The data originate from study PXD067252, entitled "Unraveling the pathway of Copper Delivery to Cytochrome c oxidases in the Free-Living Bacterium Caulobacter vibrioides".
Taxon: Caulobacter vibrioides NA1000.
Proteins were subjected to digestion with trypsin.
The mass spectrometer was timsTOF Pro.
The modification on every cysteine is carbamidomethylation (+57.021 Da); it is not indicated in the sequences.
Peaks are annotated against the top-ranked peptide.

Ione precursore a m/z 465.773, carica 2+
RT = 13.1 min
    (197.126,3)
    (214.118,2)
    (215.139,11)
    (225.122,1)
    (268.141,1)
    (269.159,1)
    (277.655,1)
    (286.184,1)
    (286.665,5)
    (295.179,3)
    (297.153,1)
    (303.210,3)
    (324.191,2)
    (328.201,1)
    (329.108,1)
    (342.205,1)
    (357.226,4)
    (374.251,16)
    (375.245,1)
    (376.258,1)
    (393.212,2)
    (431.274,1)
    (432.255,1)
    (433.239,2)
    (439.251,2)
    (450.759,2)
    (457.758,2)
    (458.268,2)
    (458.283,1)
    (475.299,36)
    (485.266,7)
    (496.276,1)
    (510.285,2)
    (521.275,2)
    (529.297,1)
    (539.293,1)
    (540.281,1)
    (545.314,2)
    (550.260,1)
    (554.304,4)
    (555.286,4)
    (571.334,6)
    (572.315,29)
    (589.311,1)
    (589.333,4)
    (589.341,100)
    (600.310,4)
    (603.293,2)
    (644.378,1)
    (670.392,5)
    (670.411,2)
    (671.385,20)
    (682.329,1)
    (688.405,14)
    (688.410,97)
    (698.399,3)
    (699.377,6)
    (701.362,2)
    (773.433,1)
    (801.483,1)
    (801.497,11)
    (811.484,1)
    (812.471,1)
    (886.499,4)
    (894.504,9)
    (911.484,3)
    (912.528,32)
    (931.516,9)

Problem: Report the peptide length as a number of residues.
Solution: 8 residues.

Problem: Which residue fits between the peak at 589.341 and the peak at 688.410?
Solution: They sit 99.069 apart, and that matches valine (V) (residue mass 99.068).

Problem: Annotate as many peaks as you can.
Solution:
mz,ion
214.118,int VN
215.139,a2
225.122,b2-18
286.184,y2-17
286.665,y5-17^2+
295.179,y5^2+
303.210,y2
324.191,b3-18
342.205,b3
357.226,y3-17
374.251,y3
458.268,y4-17
475.299,y4
571.334,y5-18
572.315,y5-17
589.341,y5
670.392,y6-18
671.385,y6-17
688.410,y6
801.497,y7

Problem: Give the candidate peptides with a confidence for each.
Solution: {"EIVNTAKR": "99%"}